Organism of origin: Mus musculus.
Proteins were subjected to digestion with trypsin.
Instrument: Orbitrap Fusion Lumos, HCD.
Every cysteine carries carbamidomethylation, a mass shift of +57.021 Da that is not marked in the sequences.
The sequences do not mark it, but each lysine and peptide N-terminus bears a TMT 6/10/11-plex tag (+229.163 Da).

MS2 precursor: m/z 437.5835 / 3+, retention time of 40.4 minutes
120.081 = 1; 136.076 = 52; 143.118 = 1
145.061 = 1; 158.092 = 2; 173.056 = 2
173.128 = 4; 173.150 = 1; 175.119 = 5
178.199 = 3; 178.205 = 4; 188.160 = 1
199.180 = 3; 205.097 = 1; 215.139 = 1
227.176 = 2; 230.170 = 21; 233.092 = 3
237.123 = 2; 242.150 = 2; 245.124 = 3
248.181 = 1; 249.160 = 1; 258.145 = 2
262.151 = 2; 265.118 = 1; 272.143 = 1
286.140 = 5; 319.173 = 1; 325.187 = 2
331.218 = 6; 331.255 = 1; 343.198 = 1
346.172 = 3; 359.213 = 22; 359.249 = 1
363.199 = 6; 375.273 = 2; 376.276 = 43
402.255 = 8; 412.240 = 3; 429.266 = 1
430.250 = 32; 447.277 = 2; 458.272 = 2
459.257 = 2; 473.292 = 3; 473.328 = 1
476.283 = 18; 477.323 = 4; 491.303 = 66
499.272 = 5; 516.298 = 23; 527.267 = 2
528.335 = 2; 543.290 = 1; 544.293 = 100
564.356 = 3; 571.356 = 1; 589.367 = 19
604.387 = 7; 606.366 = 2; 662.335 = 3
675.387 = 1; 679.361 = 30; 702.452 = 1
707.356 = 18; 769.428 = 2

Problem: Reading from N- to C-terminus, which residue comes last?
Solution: Lysine, written K.

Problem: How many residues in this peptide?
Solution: A total of 7 residues.

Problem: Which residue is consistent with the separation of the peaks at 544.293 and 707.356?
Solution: The residue matching the gap of 163.063 is tyrosine (Y), residue mass 163.063.

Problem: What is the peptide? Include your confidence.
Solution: EANYIDK [0.98]

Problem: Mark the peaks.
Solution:
136.076: imm. Y
230.170: tag ion
331.218: a1
359.213: b1
359.249: y1-NH3
376.276: y1
402.255: a2
412.240: b2-H2O
430.250: b2
473.292: y2-H2O
491.303: y2
516.298: a3
527.267: b3-NH3
544.293: b3
604.387: y3
679.361: a4
707.356: b4

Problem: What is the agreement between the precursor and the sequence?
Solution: Calculated m/z 437.5834 implies an error of +0.2 ppm.

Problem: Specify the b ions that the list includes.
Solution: b1, b2, b3 and b4.

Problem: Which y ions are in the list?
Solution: y1, y2 and y3.